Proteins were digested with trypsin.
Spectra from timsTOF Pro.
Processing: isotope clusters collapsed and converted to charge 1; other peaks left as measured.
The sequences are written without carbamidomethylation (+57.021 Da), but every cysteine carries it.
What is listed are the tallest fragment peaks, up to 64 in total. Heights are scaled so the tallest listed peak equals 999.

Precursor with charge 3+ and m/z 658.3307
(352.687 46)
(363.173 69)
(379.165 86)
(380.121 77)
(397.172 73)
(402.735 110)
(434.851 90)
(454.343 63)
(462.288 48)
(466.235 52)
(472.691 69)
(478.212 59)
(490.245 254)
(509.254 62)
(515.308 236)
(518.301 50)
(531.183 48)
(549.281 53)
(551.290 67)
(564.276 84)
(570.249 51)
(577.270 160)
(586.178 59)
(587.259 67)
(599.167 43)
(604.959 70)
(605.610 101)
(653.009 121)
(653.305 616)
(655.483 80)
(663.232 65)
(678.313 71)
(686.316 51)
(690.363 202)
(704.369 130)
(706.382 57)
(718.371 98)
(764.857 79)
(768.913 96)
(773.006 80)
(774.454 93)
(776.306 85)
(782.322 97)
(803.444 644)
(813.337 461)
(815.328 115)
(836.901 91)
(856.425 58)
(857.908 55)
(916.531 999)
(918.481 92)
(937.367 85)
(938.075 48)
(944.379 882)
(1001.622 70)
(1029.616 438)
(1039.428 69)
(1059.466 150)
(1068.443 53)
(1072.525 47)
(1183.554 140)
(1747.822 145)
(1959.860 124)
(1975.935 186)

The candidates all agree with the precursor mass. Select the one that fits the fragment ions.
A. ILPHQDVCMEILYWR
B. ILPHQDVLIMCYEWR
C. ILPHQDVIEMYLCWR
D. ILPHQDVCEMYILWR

It is B, ILPHQDVLIMCYEWR.

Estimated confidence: almost certain
Peaks accounted for: 916.531: b8, 944.379: y6, 803.444: b7, 653.305: y4, 813.337: y5, 1029.616: b9, 490.245: y3, 515.308: b9++, 690.363: internal-PHQDVL, 577.270: y8-NH3++, 704.369: b6, 1001.622: a9, 1039.428: y7-H2O, 472.691: y6++, 352.687: b6++